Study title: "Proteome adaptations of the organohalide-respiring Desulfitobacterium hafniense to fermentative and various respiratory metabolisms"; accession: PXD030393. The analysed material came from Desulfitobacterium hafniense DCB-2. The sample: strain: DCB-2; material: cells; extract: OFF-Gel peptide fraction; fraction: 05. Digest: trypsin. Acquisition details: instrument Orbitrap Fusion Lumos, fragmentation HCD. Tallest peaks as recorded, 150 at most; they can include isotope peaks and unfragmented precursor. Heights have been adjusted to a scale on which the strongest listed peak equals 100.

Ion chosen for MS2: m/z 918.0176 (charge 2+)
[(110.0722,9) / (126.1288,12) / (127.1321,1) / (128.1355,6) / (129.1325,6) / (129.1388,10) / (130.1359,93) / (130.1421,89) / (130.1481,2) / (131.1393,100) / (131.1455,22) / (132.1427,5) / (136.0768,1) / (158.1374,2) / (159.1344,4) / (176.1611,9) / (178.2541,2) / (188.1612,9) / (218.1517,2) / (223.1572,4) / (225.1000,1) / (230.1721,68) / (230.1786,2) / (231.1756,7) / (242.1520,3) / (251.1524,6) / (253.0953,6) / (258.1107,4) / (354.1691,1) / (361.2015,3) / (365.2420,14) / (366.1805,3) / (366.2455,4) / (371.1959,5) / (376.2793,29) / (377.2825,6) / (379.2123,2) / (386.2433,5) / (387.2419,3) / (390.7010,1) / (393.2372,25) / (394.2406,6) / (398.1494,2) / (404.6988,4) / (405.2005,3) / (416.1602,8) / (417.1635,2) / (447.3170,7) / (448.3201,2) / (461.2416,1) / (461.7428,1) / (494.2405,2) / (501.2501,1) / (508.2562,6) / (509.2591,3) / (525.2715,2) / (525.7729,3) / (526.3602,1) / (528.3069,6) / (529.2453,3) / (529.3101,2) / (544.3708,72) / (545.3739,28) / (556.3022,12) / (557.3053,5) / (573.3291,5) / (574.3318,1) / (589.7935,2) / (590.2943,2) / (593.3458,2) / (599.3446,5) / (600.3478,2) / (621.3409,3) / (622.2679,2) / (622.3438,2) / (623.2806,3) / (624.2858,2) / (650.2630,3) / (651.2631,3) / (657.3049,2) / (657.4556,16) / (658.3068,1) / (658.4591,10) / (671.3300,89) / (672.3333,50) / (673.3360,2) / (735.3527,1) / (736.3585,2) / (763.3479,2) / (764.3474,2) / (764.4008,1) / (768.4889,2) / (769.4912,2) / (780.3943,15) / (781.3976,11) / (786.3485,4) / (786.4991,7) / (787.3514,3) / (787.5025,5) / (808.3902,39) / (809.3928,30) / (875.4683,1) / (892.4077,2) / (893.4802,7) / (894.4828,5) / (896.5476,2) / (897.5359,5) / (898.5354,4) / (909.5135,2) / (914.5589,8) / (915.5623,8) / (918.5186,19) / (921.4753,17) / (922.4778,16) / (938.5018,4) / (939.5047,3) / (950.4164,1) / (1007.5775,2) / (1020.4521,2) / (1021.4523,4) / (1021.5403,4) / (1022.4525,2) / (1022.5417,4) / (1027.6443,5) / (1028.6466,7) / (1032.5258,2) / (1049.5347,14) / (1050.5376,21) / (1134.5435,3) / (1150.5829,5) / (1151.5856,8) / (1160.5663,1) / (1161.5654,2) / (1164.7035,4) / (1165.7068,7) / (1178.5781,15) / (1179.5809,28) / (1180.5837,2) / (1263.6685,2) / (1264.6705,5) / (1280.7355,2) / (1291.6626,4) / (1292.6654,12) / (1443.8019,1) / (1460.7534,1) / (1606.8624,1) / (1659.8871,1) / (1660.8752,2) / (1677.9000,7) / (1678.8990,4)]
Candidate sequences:
* (+229.16)-YYDHLQELPAK(+229.16) (prob. 99%)
Modified residues: a TMT 6/10/11-plex tag on the N-terminus and a TMT 6/10/11-plex tag on K11; Error: +9.6 ppm; Explained intensity: 81%; Protein: Uroporphyrinogen decarboxylase (URO-D) domain-containing protein (Dhaf_0721, B8FVZ9); Position in protein: 290-300; Species: Desulfitobacterium hafniense; Precursor neutral mass: 1834.021 Da; Residues the ladder does not order: none
Assigned peaks: 376.28 y1+, 447.32 y2+, 544.37 y3+, 657.46 y4+, 786.50 y5+, 914.56 y6+, 1027.64 y7+, 1164.70 y8+, 393.24 b1+, 556.30 b2+, 671.33 b3+, 808.39 b4+, 921.48 b5+, 461.24 b5++, 1049.53 b6+, 525.27 b6++, 1178.58 b7+, 589.79 b7++, 1291.66 b8+, 526.36 y3-H2O+, 768.49 y5-H2O+, 896.55 y6-H2O+, 897.54 y6-NH3+, 1160.57 b7-H2O+, 365.24 a1+, 528.31 a2+, 780.39 a4+, 893.48 a5+, 1021.54 a6+, 1150.58 a7+, 1263.67 a8+, 223.16 int HL-CO, 225.10 int DH-CO, 242.15 int LQ, 251.15 int HL, 253.10 int DH, 258.11 int QE, 366.18 int DHL, 371.20 int LQE, 379.21 int HLQ, 416.16 int YDH, 494.24 int DHLQ, 508.26 int HLQE, 529.25 int YDHL, 110.07 Imm-H, 136.08 Imm-Y, 230.17 intact tag, 126.13 tag reporter, 127.13 tag reporter, 128.14 tag reporter, 129.13 tag reporter, 129.14 tag reporter, 130.14 tag reporter, 130.14 tag reporter, 130.15 tag reporter, 131.14 tag reporter, 131.15 tag reporter, 132.14 tag reporter 13C, 231.18 intact tag 13C, 366.25 a1+ 13C, 377.28 y1+ 13C, 394.24 b1+ 13C, 417.16 int YDH 13C, 448.32 y2+ 13C, 461.74 b5++ 13C, 509.26 int HLQE 13C, 525.77 b6++ 13C, 529.31 a2+ 13C, 545.37 y3+ 13C, 557.31 b2+ 13C, 590.29 b7++ 13C, 658.46 y4+ 13C, 672.33 b3+ 13C, 673.34 b3+ 13C2, 769.49 y5-H2O+ 13C, 781.40 a4+ 13C, 787.50 y5+ 13C, 809.39 b4+ 13C, 894.48 a5+ 13C, 898.54 y6-NH3+ 13C, 915.56 y6+ 13C, 922.48 b5+ 13C, 1022.54 a6+ 13C, 1161.57 b7-H2O+ 13C